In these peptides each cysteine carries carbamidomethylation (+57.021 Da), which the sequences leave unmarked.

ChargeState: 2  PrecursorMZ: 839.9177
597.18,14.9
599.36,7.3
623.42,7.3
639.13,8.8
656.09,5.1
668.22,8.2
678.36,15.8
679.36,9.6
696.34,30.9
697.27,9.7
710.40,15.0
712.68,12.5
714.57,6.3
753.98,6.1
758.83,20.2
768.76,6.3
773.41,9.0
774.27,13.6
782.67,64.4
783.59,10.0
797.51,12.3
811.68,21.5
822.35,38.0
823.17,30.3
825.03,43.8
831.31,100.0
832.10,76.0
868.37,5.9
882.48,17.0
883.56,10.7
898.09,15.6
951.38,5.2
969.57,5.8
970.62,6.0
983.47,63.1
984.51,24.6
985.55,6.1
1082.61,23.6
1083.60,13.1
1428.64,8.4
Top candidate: DGTEGHVTATSSGAGVVK[Label:13C(6)] - secure, 99%
Molecular formula: C62[13C]6H113N21O28
Theoretical neutral mass: 1677.8265 Da
Backbone bonds with an ion: 9 of 17
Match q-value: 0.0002
Precursor neutral mass: 1677.821 Da
Residues the ladder does not order: T3-E4, G5-H6, S12-K18
Interpreted peaks: 597.18 (b6), 623.42 (y7), 639.13 (y14++), 668.22 (a7), 678.36 (b7-H2O), 696.34 (b7), 697.27 (b7 iso1), 710.40 (y8), 753.98 (y16++), 773.41 (y17-H2O++), 782.67 (y17++), 797.51 (b8), 831.31 (precursor-H2O++), 868.37 (b9), 882.48 (y10), 883.56 (y10 iso1), 951.38 (b10-H2O), 969.57 (b10), 983.47 (y11), 984.51 (y11 iso1), 1082.61 (y12), 1083.60 (y12 iso1)

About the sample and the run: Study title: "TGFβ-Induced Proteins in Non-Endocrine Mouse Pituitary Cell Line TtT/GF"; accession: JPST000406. The sample is from Mus musculus. Experimental condition: strain: TtT/GF; material: cultured cells; silac mix: vehicle (light) and TGFβ (heavy); fraction: fraction 8. Protease: trypsin. Acquisition was done on LTQ Orbitrap. MS2 resolution: low (0.5 m/z tolerance).